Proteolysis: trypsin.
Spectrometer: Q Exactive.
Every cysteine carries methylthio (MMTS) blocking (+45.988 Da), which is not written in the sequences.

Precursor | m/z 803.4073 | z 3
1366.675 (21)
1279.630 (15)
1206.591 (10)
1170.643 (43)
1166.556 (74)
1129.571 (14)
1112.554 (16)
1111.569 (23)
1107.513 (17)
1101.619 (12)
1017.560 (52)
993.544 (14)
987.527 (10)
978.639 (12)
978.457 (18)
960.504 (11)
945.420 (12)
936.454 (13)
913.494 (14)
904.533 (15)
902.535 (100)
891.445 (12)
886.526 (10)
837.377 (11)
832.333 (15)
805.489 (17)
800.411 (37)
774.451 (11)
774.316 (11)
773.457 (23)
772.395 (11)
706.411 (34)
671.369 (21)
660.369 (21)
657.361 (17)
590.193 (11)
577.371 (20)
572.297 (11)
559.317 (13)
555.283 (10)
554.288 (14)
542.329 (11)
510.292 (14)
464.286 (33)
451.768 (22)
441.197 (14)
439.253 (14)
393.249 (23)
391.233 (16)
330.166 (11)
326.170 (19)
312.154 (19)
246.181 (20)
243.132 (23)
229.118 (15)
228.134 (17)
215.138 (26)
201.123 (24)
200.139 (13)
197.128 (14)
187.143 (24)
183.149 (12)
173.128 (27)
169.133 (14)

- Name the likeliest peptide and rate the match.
  INKDTVELESLCDPVEIAFVK, very high, 99%

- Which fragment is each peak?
  246.181 y2
393.249 y3
197.128 y3++
464.286 y4
577.371 y5
706.411 y6
805.489 y7
902.535 y8
451.768 y8++
1017.560 y9
1166.556 y10
1279.630 y11
1366.675 y12
228.134 b2
572.297 b5
671.369 b6
800.411 b7
913.494 b8
1129.571 b10
554.288 b5-H2O
555.283 b5-NH3
1111.569 b10-H2O
1112.554 b10-NH3
200.139 a2
173.128 int(TV-CO)
201.123 int(TV)
215.138 int(EL-CO)
229.118 int(VE)
243.132 int(EL)
312.154 int(DPV)
326.170 int(PVE)
330.166 int(TVE)
439.253 int(PVEI)
441.197 int(DPVE)
510.292 int(PVEIA)
657.361 int(PVEIAF)

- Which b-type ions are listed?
  b2, b5, b6, b7, b8 and b10.

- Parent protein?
  Glutamate synthase [NADH] (GLT1, Q12680), residues 1493 to 1513.

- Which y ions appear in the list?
  y2, y3, y4, y5, y6, y7, y8, y9, y10, y11 and y12.